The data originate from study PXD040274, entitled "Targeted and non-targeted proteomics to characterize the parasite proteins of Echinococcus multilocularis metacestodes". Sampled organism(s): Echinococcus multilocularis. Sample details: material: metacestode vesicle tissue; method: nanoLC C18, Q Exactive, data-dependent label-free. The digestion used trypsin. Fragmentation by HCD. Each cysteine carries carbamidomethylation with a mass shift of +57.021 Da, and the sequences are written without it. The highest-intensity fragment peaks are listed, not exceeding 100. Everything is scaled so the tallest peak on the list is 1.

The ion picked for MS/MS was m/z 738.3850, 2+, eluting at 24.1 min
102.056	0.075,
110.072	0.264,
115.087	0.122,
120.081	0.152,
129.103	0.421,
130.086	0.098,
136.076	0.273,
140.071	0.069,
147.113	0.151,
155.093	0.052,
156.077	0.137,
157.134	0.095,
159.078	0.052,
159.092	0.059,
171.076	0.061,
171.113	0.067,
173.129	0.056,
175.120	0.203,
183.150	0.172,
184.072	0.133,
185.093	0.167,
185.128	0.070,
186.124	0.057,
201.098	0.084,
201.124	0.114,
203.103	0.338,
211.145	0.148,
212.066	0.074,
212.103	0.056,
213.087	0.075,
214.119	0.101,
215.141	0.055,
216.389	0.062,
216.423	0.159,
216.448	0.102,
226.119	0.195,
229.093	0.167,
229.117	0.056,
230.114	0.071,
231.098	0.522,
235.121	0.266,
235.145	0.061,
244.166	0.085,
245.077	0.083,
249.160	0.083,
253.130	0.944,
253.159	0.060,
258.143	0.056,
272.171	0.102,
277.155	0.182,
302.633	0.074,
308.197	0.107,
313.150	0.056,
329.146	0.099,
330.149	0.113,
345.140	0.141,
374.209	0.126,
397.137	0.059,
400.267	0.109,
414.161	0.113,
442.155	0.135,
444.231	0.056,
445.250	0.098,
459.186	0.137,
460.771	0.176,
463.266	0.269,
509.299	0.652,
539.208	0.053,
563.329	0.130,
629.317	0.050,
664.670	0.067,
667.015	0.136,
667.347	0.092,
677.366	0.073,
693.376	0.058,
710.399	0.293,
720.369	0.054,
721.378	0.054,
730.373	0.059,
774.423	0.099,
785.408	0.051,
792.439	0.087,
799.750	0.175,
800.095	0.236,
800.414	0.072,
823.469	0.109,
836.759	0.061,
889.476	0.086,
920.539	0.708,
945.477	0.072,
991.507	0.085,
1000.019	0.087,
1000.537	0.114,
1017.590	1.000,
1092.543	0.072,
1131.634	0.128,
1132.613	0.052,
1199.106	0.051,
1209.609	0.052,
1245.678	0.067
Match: TENNPPIFYRPK
Estimated probability: 0.99
Formula: C68H102N18O19; Precursor mass error: -1.0 ppm; Matched intensity: 42%; Cleavages seen: 9 of 11; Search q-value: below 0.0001; Taxon: Echinococcus multilocularis; Measured neutral mass: 1474.755 Da
Identified fragments:
  1017.590 y8
  920.539 y7
  509.299 y8^2+
  231.098 b2
  129.103 y1-H2O
  203.103 a2
  710.399 y5
  136.076 imm(Y)
  460.771 y7^2+
  120.081 imm(F)
  147.113 y1
  345.140 b3
  459.186 b4
  442.155 b4-NH3
  563.329 y4
  1131.634 y9
  400.267 y3
  308.197 internal-PPI
  130.086 y1-NH3
  244.166 y2
  213.087 b2-H2O
  102.056 imm(E)
  1245.678 y10
  693.376 y5-NH3
  539.208 b5-NH3